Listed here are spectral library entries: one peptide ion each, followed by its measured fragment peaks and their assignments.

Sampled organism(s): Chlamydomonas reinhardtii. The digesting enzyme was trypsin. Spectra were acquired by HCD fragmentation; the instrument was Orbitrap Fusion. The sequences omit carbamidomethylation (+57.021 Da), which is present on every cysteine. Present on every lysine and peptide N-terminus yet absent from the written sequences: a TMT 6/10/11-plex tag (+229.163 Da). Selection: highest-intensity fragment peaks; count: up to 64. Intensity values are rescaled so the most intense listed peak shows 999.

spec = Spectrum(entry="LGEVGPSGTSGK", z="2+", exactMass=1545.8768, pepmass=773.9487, data=[(102.165, 20), (173.150, 70), (176.160, 44), (186.153, 33), (188.160, 21), (193.478, 32), (193.501, 25), (193.604, 18), (229.166, 25), (230.171, 728, "tag ion"), (315.260, 211, "a1"), (330.270, 19), (343.255, 357, "b1"), (376.277, 124, "y1"), (400.277, 145, "b2"), (431.747, 33, "y7++"), (433.299, 169, "y2"), (460.258, 30, "y8++"), (501.325, 218, "a3"), (520.331, 208, "y3"), (528.316, 45), (529.320, 999, "b3"), (600.394, 218, "a4"), (621.380, 89, "y4"), (627.390, 23), (628.389, 575, "b4"), (678.401, 201, "y5"), (685.411, 414, "b5"), (690.345, 18), (695.387, 21), (696.892, 25), (708.366, 25), (741.338, 29), (741.829, 21), (742.933, 26), (751.439, 25), (751.939, 129), (755.940, 42), (758.944, 41), (762.380, 43), (764.437, 43), (764.945, 368, "prec-H2O++"), (766.433, 37), (782.459, 19, "b6"), (841.506, 33, "a7"), (844.470, 20, "y7-H2O"), (861.473, 39), (862.486, 458, "y7"), (864.462, 22), (869.497, 84, "b7"), (901.498, 45, "y8-H2O"), (918.504, 37), (919.508, 876, "y8"), (926.520, 47, "b8"), (999.594, 20), (1000.573, 25, "y9-H2O"), (1018.578, 314, "y9"), (1027.566, 58, "b9"), (1050.518, 23), (1114.599, 38, "b10"), (1147.619, 49, "y10"), (1171.616, 29, "b11"), (1189.625, 37), (1204.643, 162, "y11")])
Assignment confidence: confident

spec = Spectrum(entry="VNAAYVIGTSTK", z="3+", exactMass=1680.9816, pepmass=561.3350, data=[(136.076, 216, "imm. Y"), (159.076, 17, "internal-GT"), (159.091, 40), (171.076, 12), (171.112, 15, "internal-IG"), (173.470, 28), (185.164, 22, "internal-VI-CO"), (213.160, 11, "internal-VI"), (228.098, 17), (230.171, 51, "tag ion"), (254.151, 12, "internal-IGT-H2O"), (264.671, 21), (272.161, 10, "internal-IGT"), (293.182, 46), (293.678, 19), (314.205, 18), (315.196, 41), (323.209, 28), (329.239, 17, "b1"), (334.701, 12), (343.704, 16), (352.711, 84, "y5-H2O++"), (374.713, 61), (376.276, 181, "y1"), (409.253, 37, "y6-H2O++"), (424.247, 62), (443.284, 21, "b2"), (459.313, 21, "y2-H2O"), (477.324, 293, "y2"), (480.789, 11), (514.318, 95, "b3"), (528.335, 41), (546.349, 14, "y3-H2O"), (548.364, 31), (550.312, 12), (557.361, 23, "a4"), (563.347, 21), (564.356, 235, "y3"), (584.352, 14), (585.356, 516, "b4"), (645.414, 95), (647.397, 21, "y4-H2O"), (664.392, 31), (665.403, 176, "y4"), (686.406, 45), (703.413, 14), (704.415, 218, "y5-H2O"), (720.430, 58, "a5"), (721.413, 103), (722.426, 565, "y5"), (724.421, 12), (747.417, 34), (748.420, 999, "b5"), (799.494, 15), (817.501, 135, "y6-H2O"), (835.510, 143, "y6"), (846.489, 21), (847.489, 686, "b6"), (879.498, 15), (907.487, 22), (916.568, 15, "y7-H2O"), (960.575, 75, "b7"), (1017.586, 37, "b8"), (1021.537, 36)])
Assignment confidence: confident

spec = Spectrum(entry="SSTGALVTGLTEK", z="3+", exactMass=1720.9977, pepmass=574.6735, data=[(120.080, 32), (143.117, 32), (173.466, 112), (173.485, 46), (175.119, 37), (201.123, 34, "internal-VT"), (215.140, 40, "internal-LT"), (230.170, 178, "tag ion"), (248.181, 32), (272.161, 50, "internal-TGL"), (317.174, 40), (329.239, 46), (343.255, 77), (344.260, 92), (373.717, 103), (376.276, 481, "y1"), (423.251, 60), (430.259, 42, "y6-H2O++"), (447.311, 73), (457.342, 66), (463.310, 42), (464.228, 36), (464.766, 86), (473.328, 158), (473.777, 68), (475.351, 57), (487.306, 35, "y2-H2O"), (493.282, 59), (505.320, 377, "y2"), (562.304, 81, "b4"), (565.876, 111), (579.251, 37), (586.415, 59), (588.322, 117), (591.415, 32), (600.348, 44), (605.348, 93, "a5"), (606.367, 746, "y3"), (632.342, 37), (633.340, 681, "b5"), (684.387, 34), (692.350, 41), (701.441, 36, "y4-H2O"), (713.429, 44), (717.398, 60), (718.427, 108, "a6"), (719.450, 142, "y4"), (745.426, 67), (746.426, 999, "b6"), (758.461, 57, "y5-H2O"), (776.474, 347, "y5"), (783.402, 39), (821.379, 44), (831.493, 33), (832.459, 45), (845.495, 269, "b7"), (857.488, 46), (859.514, 69, "y6-H2O"), (877.521, 289, "y6"), (892.421, 44), (895.412, 35), (946.551, 73, "b8"), (958.581, 38, "y7-H2O"), (1003.564, 177, "b9")])
Assignment confidence: confident